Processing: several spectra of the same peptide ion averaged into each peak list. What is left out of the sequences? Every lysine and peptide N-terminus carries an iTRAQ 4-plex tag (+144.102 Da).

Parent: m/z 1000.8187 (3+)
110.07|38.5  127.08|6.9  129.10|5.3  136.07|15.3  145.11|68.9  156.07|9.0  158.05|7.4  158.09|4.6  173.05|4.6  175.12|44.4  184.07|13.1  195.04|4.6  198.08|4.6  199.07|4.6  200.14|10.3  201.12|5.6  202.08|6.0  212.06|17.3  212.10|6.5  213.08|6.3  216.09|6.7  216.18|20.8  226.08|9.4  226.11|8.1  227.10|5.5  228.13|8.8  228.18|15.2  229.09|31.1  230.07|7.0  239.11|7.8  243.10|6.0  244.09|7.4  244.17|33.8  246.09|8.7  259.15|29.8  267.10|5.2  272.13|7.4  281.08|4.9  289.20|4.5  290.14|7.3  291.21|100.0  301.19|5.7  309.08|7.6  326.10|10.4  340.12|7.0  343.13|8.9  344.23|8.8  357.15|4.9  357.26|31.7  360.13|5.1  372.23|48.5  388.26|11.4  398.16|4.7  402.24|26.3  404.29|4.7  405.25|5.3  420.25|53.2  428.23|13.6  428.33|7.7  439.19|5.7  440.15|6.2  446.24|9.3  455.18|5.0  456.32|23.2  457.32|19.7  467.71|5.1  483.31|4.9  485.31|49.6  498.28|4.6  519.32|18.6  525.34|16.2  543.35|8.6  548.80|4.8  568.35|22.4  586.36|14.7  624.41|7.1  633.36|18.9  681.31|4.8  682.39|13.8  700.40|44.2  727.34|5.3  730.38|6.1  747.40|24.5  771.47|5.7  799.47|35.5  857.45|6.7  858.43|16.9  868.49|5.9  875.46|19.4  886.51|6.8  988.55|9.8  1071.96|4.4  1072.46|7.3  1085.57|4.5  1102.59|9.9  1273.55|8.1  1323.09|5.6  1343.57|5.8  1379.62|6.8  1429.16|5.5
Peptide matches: {"VLVSVSEHTWTEQPEAESSQADRDR": "90%"}
Molecular formula: C123[13C]3H198N37[15N]O47; Calculated mass: 2999.4343 Da; Bonds covered: 11 of 24; Order not shown by the fragments: V5-E7, W10-E17, S18-D22
What each peak is: 110.07 [imm. H], 145.11 [tag ion], 158.09 [y1-NH3], 175.12 [y1], 216.18 [a1], 244.17 [b1], 272.13 [y2-H2O], 290.14 [y2], 357.26 [b2], 428.23 [y3-H2O], 428.33 [a3], 446.24 [y3], 455.18 [int SEHT], 456.32 [b3], 467.71 [y8++], 498.28 [b8++], 525.34 [b4-H2O], 543.35 [b4], 548.80 [b9++], 624.41 [b5-H2O], 1071.96 [y18++], 1072.46 [y18++ isotope], 1343.57 [y12-NH3]

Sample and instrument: The sample analysed here came from Plasmodium falciparum. MS2 fragmentation method: HCD.